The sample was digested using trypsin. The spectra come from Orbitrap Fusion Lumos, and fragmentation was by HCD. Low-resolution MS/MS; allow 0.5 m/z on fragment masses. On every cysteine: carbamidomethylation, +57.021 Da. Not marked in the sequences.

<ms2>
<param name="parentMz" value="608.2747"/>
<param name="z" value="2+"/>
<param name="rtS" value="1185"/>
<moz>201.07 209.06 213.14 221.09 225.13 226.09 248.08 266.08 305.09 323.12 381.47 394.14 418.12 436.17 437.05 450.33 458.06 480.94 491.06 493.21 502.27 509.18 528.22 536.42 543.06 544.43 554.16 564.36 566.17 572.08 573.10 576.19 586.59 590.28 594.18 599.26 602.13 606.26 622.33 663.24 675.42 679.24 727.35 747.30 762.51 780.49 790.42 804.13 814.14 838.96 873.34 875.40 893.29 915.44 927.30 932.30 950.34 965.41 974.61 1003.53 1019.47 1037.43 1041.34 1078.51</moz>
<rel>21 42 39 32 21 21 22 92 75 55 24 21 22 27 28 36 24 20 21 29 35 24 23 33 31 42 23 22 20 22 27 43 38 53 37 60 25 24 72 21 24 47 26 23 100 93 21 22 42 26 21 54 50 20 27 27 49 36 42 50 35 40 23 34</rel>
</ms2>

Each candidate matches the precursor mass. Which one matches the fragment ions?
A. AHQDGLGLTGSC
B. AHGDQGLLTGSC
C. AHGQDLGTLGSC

C, peptide AHGQDLGTLGSC. In terms of matched b and y ions, the counts are 11 for A, 11 for B and 14 for C.

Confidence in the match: 99%
Fragment annotation: b2+ at 209.06 | b3-H2O+ at 248.08 | b3+ or y2+ at 266.08 | y3+ at 323.12 | b4+ at 394.14 | y4-H2O+ at 418.12 | y4+ at 436.17 | b5-H2O+ at 491.06 | b5+ at 509.18 | y6+ at 594.18 | parent-H2O++ at 599.26 | b6+ at 622.33 | b7+ at 679.24 | b9-H2O+ at 875.40 | b9+ at 893.29 | y9+ at 950.34 | b11-H2O+ at 1019.47 | b11+ at 1037.43